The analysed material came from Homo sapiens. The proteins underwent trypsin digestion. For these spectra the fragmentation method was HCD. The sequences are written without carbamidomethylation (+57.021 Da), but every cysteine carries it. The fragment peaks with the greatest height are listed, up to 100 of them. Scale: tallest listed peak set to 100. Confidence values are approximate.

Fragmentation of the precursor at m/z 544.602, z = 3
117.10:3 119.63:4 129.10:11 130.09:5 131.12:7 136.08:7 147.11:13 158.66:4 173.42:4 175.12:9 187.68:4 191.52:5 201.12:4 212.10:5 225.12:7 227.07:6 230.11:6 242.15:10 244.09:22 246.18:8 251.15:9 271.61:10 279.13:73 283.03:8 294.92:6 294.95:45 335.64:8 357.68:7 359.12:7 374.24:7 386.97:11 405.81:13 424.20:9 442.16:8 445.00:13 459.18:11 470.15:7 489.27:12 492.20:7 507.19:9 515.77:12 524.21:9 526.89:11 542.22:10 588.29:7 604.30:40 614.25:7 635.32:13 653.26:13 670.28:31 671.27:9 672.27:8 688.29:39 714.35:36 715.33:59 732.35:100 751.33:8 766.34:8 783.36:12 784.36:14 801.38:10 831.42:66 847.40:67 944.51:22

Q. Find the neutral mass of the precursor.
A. 1630.784 Da, calculated as (m/z − 1.00728) × 3.

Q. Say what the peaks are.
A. y1 = 147.11, y2 = 246.18, y3 = 374.24, y4 = 489.27, y5 = 604.30, y6 = 732.35, y7 = 831.42, y8 = 944.51, b2 = 244.09, b4 = 459.18, b6 = 688.29, b7 = 801.38, y1-H2O = 129.10, y1-NH3 = 130.09, y6-H2O = 714.35, y6-NH3 = 715.33, y6-H2O++ = 357.68, b2-NH3 = 227.07, b4-NH3 = 442.16, b5-H2O = 542.22, b6-H2O = 670.28, b6-NH3 = 671.27, b7-H2O = 783.36, b7-NH3 = 784.36, internal TQ-H2O = 212.10, internal TQ = 230.11, internal QL = 242.15, internal QDD = 359.12

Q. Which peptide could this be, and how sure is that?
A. QDNTTQLVQDDQVK (prob. 99%)

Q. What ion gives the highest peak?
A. Peak at m/z 732.35, assigned y6: the last 6 residues (QDDQVK), charge 1+.

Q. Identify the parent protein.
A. AT-rich interactive domain-containing protein 4A (ARID4A, P29374), residues 44 to 57.

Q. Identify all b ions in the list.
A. b2, b4, b6 and b7.

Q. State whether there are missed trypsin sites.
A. Zero.